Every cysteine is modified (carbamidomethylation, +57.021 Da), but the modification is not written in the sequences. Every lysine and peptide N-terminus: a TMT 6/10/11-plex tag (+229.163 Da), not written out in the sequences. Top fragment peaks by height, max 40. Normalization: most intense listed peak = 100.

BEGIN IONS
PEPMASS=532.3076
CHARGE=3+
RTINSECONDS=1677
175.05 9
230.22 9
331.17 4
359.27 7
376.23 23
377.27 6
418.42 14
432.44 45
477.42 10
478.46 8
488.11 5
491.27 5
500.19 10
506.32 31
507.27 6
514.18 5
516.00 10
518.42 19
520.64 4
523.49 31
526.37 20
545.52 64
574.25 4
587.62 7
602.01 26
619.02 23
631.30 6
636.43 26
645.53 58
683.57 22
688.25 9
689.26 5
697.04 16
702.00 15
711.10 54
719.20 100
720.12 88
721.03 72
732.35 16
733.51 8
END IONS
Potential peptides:
1. EFKPEISMR - 0.99
Chemical formula: C66[13C]8H121N15[15N]2O19S; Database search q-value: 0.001; From protein: Protein diaphanous homolog 3 (DIAPH3, Q9NSV4); Observed mass: 1593.901 Da
Fragment ions: 175.05 y1, 732.35 y6, 619.02 y8++, 359.27 b1, 432.44 b3++, 602.01 b6++, 645.53 b7++, 711.10 b8++, 376.23 y3-NH3, 636.43 b7-H2O++, 702.00 b8-H2O++, 331.17 a1, 506.32 y4 or b2, 545.52 y7++ or b5++, 526.37 parent-H2O+++, 377.27 y3-NH3 M+1, 733.51 y6 M+1

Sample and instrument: The sample analysed here came from Homo sapiens. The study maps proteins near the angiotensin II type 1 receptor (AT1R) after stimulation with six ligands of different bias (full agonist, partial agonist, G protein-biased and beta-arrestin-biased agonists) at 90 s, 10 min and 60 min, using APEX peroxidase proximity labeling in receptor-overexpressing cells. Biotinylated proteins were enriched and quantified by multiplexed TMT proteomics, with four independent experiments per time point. Enzyme: trypsin. Fragment ions were generated by CID. Fragment m/z values are accurate only to about 0.5.